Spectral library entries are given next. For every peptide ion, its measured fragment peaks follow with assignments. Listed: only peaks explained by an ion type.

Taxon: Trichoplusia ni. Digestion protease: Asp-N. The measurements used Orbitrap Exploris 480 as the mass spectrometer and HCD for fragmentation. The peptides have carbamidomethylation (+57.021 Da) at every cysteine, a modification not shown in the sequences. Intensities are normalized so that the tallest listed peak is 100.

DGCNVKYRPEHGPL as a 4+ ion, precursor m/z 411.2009
127.087 ... 34 "internal GP-CO"
133.043 ... 26 "imm(C(cam))"
145.061 ... 28 "a2"
155.046 ... 24 "b2-H2O"
155.082 ... 32 "internal GP"
173.056 ... 19 "b2"
218.060 ... 17 "internal GC"
229.154 ... 100 "y2"
286.176 ... 43 "y3"
437.240 ... 22 "y11^3"
452.876 ... 21 "b11^3"
484.751 ... 45 "y8^2"
490.583 ... 20 "y12^3"
509.590 ... 24 "y13^3"
548.799 ... 37 "y9^2"
598.335 ... 21 "y10^2"
610.280 ... 39 "b10^2"
655.356 ... 24 "y11^2"
Probability correct: 0.99

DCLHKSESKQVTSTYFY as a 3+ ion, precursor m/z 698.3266
120.081 ... 100 "imm(F)"
136.076 ... 57 "imm(Y)"
182.081 ... 33 "y1"
201.123 ... 3 "internal VT"
276.065 ... 11 "b2"
329.150 ... 23 "y2"
498.213 ... 4 "a4"
526.208 ... 8 "b4"
543.252 ... 4 "b9^2"
607.288 ... 5 "b10^2"
654.307 ... 6 "b5"
656.820 ... 6 "b11^2"
707.344 ... 5 "b12^2"
792.376 ... 7 "b14-H2O^2"
801.386 ... 10 "b14^2"
873.901 ... 3 "b15-H2O^2"
882.914 ... 6 "b15^2"
Probability correct: 0.99